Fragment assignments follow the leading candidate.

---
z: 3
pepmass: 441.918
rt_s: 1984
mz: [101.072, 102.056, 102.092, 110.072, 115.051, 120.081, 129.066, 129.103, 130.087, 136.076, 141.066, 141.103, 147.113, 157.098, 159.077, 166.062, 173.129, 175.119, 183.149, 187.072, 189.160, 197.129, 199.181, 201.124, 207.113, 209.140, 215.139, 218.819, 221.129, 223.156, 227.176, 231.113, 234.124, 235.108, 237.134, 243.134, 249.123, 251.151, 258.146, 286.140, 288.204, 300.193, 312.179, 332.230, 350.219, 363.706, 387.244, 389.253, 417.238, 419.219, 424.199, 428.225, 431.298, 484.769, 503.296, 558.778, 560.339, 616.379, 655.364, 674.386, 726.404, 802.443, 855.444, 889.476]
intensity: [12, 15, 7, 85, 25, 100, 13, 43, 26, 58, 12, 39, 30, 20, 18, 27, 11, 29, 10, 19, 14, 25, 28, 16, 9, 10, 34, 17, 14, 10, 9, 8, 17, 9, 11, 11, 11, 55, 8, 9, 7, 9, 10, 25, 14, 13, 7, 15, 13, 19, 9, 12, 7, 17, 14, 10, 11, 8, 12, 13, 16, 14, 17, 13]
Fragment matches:
mz,ion
175.119,y1
312.179,y2
655.364,y4
726.404,y5
363.706,y5²⁺
855.444,y6
428.225,y6²⁺
484.769,y7²⁺
243.134,b2
419.219,y6-H2O²⁺
102.056,a1
215.139,a2
110.072,imm. H
Match: EIIIEATK[+114.0429]HR
Match probability: 99%
PTMs: a diglycine remnant of ubiquitin on K8 | Chemical formula: C57H98N18O18 | Monoisotopic mass: 1322.7306 Da | Matched intensity: 24% | Protein: Exocyst complex component 8 (EXOC8, Q8IYI6) | Position in protein: 560-569 | Protein's organism: Homo sapiens

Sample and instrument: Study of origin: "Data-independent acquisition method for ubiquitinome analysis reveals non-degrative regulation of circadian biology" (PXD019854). Source species: Homo sapiens. The study develops a data-independent acquisition workflow for antibody-enriched diGly (ubiquitin remnant) peptides and applies it to TNF signaling and the circadian ubiquitinome in human cell lines. Sample conditions: strain: U2OS; material: cells; treatment: MG132 (proteasome inhibitor); dose: 10 µM; time: 4 h; medium: DMEM with 10% fetal bovine serum; extract: diGly (K-ε-GG) antibody enrichment; fraction: pool P1. Peptides were generated by digestion with trypsin. The peptide ions were fragmented by HCD; the mass spectrometer was Q Exactive.